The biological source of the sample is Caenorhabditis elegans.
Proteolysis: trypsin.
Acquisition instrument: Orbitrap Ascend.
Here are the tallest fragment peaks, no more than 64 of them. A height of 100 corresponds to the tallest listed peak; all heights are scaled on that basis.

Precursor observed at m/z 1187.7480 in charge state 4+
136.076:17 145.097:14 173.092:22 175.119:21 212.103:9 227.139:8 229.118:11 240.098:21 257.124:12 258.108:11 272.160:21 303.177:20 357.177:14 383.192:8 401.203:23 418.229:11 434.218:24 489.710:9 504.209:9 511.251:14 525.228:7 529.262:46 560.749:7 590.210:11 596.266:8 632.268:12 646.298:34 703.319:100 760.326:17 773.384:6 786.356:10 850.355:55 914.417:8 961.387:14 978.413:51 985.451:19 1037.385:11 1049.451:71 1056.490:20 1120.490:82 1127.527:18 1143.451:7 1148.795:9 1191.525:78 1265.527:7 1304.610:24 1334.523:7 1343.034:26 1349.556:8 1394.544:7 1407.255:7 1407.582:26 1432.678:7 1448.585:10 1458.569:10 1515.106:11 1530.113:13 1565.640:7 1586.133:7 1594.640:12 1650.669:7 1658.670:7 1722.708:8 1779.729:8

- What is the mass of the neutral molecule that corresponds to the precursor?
  M = (m/z − 1.00728) × 4 = 4746.963 Da.

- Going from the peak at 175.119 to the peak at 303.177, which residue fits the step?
  The gap amounts to 128.058; the matching residue is glutamine (Q) at residue mass 128.059.

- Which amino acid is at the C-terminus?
  Arginine, written R.

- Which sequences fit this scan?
  TAVEQPFDDDFANDYYDEDRYDPNYEQQLAAAQM[+15.9949]GPDMQR
Est. probability: 0.99
Next best: nothing close

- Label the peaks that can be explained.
  immonium Y at 136.076; a2 at 145.097; b2 at 173.092; y1 at 175.119; internal PN at 212.103; internal VE at 229.118; internal EQ-H2O at 240.098; internal QQ at 257.124; internal EQ at 258.108; b3 at 272.160; y2 at 303.177; internal VEQ at 357.177; b4-H2O at 383.192; b4 at 401.203; y3 at 434.218; y8^2 at 489.710; internal PNYE at 504.209; b5-H2O at 511.251; y9^2 at 525.228; b5 at 529.262; y10^2 at 560.749; internal PFDDD at 590.210; y11^2 at 596.266; internal PNYEQ at 632.268; y5 at 646.298; y6 at 703.319; internal PNYEQQ at 760.326; b7 at 773.384; y7-CH4SO at 786.356; y7 at 850.355; y8-CH4SO at 914.417; y8-NH3 at 961.387; y8 at 978.413; y9-CH4SO at 985.451; y9 at 1049.451; y10-CH4SO at 1056.490; y10 at 1120.490; y11-CH4SO at 1127.527; y11 at 1191.525; b11 at 1265.527; y12 at 1304.610; b22-NH3^2 at 1334.523; b22^2 at 1343.034; y35^3 at 1407.255; y35^3 isotope at 1407.582; y13 at 1432.678; b24^2 at 1448.585; b25^2 at 1530.113; b14 at 1565.640; b26^2 at 1594.640; b27^2 at 1658.670